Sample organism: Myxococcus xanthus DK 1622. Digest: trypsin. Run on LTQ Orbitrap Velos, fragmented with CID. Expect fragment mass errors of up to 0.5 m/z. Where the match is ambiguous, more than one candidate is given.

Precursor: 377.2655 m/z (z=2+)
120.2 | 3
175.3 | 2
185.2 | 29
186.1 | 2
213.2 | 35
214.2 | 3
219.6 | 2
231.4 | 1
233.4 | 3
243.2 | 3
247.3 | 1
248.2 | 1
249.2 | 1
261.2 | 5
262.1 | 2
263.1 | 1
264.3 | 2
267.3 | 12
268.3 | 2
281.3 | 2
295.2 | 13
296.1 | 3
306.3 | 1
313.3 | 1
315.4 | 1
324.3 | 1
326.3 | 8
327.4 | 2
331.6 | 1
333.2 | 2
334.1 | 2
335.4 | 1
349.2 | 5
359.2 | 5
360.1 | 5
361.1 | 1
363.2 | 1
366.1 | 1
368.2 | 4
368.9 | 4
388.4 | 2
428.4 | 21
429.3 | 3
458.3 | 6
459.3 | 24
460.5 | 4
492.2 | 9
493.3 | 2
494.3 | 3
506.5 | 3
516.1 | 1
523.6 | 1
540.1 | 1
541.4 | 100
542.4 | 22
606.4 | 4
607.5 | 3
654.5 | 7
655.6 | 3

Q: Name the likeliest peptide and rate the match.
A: VLLPIAK (95%)

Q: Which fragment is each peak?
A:
  428.4 y4
  541.4 y5
  654.5 y6
  213.2 b2
  326.3 b3
  607.5 b6
  185.2 a2
  429.3 y4 isotope
  542.4 y5 isotope
  655.6 y6 isotope

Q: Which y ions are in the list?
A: y4, y5 and y6.

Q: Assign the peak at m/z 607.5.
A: Ion: b6. m/z: 607.5. Corresponds to the first 6 residues (VLLPIA), charge 1+.

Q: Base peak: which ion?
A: For m/z 541.4, the assignment is y5: the last 5 residues (LPIAK), charge 1+.